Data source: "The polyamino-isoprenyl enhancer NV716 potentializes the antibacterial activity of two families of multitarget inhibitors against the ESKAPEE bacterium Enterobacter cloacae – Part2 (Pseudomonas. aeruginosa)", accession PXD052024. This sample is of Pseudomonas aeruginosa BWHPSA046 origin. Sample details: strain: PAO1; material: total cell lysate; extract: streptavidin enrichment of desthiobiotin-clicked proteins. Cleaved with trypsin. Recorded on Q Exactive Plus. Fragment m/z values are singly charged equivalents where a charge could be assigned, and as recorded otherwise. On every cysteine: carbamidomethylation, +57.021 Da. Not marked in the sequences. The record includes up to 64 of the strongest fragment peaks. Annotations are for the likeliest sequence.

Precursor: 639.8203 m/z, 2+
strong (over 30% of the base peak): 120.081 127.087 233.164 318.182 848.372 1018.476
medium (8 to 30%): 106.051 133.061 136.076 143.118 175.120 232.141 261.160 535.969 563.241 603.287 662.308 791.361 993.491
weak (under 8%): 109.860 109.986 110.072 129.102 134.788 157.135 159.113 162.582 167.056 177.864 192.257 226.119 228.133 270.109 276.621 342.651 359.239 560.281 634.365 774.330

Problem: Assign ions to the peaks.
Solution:
175.120: y1
232.141: y2
563.241: y5
662.308: y6
791.361: y7
848.372: y8
1018.476: y10
261.160: b2
318.182: b3
774.330: y7-NH3
233.164: a2
228.133: internal GIG
120.081: immonium F

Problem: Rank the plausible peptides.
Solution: FIGIGEVTDDGR 99%